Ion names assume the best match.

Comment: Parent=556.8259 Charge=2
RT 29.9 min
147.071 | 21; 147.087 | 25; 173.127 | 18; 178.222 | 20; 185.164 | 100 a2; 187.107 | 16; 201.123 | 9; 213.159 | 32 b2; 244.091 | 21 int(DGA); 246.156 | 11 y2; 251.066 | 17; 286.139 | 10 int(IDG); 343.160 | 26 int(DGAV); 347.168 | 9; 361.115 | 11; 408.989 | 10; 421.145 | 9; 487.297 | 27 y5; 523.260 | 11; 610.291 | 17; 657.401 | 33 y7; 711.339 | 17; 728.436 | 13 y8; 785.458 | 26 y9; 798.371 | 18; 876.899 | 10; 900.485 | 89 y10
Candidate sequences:
1. VIDGAVAAVAAR (prob. 99%)
Molecular formula: C48H85N15O15 | Intensity explained: 62% | Bond coverage: 6 of 11 | Measured neutral mass: 1111.637 Da
Likely interfering peptide: ISISTSGGSFR, charge 2, m/z 556.29; its peaks: b2 201.123, y5 523.260, y6 610.291, y7 711.339, y8 798.371

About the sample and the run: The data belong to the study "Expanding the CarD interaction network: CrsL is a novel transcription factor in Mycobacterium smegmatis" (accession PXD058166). Sampled organism(s): Mycolicibacterium smegmatis. Sample conditions: material: cells; genotype: ApeB-FLAG; treatment: anhydrotetracycline induction; dose: 10 ng/mL anhydrotetracycline; time: exponential phase (6 h); medium: Middlebrook 7H9 with 0.2% glycerol and 0.05% Tween 80; extract: anti-FLAG immunoprecipitation eluate. Proteins were digested with trypsin. Fragmentation by HCD; spectra measured on Orbitrap Fusion Lumos.